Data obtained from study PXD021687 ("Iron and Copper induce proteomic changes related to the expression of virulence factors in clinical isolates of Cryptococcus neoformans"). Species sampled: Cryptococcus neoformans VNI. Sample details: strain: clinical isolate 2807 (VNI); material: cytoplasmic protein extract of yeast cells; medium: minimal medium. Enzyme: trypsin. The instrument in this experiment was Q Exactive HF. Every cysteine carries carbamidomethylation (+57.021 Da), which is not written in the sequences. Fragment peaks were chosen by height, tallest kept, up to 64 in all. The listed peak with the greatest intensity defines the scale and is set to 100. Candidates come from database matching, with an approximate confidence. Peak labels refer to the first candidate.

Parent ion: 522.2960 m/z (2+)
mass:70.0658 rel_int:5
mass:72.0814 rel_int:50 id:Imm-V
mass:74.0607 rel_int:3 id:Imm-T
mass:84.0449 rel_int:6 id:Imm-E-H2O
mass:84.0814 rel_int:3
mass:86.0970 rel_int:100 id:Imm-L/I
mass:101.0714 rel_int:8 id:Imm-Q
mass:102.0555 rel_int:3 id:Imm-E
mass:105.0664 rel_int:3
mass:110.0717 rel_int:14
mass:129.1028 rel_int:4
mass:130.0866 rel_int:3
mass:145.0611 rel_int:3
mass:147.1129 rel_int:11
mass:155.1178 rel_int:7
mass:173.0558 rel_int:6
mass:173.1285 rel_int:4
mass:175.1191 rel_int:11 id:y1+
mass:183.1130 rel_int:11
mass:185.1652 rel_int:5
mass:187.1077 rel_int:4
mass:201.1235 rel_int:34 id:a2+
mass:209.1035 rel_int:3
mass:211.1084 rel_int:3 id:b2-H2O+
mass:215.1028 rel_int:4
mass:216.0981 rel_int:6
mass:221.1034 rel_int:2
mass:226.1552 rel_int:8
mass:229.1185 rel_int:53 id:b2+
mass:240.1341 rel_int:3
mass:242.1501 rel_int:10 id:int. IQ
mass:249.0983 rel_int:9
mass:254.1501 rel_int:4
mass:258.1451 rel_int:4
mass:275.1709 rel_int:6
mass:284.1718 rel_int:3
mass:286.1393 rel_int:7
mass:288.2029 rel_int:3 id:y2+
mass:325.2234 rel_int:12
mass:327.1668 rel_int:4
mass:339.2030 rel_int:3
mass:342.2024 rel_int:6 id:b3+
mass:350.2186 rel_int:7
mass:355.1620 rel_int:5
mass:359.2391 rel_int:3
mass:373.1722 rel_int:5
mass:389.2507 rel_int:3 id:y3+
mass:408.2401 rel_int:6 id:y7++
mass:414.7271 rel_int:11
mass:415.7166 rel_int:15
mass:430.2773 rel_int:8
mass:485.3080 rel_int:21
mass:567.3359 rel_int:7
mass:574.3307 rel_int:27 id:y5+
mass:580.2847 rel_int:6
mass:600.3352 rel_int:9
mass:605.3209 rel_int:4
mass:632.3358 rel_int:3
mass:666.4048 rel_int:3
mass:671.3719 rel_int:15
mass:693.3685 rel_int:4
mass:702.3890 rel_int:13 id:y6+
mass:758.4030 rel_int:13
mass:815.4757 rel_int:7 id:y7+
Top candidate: VEIQGQTLR
Match confidence: almost certain
Explained intensity: 54% | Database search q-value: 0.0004 | Source protein: Cytoplasmic protein (CNAG_05607, J9W473) | Location: 797-805 | Species: Cryptococcus neoformans | Observed mass: 1042.577 Da
Likely also present: GDLSADPIQK, 2+, precursor 522.27. Ions: 147.1129 = y1+; 173.0558 = b2+; 275.1709 = y2+; 286.1393 = b3+; 373.1722 = b4+; 485.3080 = y4+; 600.3352 = y5+; 671.3719 = y6+; 758.4030 = y7+